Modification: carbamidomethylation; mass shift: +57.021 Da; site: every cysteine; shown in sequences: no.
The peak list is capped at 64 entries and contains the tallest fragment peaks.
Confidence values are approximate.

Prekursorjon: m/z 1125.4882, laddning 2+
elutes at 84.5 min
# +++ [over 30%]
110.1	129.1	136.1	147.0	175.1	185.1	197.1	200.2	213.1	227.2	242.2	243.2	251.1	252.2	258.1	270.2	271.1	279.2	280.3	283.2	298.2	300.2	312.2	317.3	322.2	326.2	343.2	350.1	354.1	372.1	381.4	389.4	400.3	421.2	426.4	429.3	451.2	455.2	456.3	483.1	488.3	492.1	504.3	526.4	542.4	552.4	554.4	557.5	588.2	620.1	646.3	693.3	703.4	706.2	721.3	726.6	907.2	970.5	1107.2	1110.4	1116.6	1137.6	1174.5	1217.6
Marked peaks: 175.1 y1 +R, 322.2 y2 +F, 1174.5 y10, 279.2 b2 +DY, 350.1 b3 +A, 421.2 b4 +A, 492.1 b5 +A, 620.1 b6 +Q, 721.3 b7 +T, 251.1 a2, 1116.6 p-H2O++, 136.1 Imm-Y
ID: DYAAAQTIEIGM[Oxidation]ADMSEDFR
How sure: 70%
Could also be: DYAAAQTIEIGMADM[Oxidation]SEDFR 25%
Measured neutral mass: 2248.962 Da

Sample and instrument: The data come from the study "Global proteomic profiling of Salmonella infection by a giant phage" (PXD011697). Sample conditions: organism: Salmonella enterica serovar Typhimurium; material: cells; medium: M9CA medium with glucose. For digestion, trypsin was used. Instrument = Orbitrap Fusion Lumos. Expect fragment mass errors of up to 0.5 m/z.